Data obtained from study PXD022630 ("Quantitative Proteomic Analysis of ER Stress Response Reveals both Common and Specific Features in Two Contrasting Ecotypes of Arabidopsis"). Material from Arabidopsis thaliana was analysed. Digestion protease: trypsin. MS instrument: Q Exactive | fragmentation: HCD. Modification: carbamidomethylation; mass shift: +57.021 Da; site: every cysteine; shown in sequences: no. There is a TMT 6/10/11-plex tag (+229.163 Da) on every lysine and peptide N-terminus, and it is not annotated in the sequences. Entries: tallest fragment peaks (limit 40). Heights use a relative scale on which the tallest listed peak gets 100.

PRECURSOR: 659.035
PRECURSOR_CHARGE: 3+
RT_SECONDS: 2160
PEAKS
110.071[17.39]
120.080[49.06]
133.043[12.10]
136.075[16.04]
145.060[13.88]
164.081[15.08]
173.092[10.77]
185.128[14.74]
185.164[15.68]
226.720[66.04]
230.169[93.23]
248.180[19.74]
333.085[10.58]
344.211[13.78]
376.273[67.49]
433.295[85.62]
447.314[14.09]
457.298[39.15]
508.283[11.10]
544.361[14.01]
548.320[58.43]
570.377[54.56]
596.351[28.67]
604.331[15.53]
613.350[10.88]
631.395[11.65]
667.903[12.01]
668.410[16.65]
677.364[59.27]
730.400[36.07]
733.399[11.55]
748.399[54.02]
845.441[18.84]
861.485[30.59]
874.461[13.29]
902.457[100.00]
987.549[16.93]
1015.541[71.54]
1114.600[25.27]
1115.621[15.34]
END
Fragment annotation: [(376.273, "y1"), (433.295, "y2"), (548.320, "y3"), (677.364, "y4"), (748.399, "y5"), (861.485, "y6"), (344.211, "b1"), (457.298, "b2"), (570.377, "b3"), (730.400, "b4"), (845.441, "b5"), (902.457, "b6"), (1015.541, "b7"), (1114.600, "b8"), (874.461, "a6"), (987.549, "a7"), (185.128, "internal LA"), (333.085, "internal CN[+0.9840]G"), (133.043, "imm(C(cam))"), (230.169, "whole tag"), (1115.621, "b8 iso1")]
Candidate: NLICN[+0.9840]GLVLAEDGK
ID confidence: near certain
Calculated monoisotopic mass: 1974.0862 Da | Precursor neutral mass: 1974.083 Da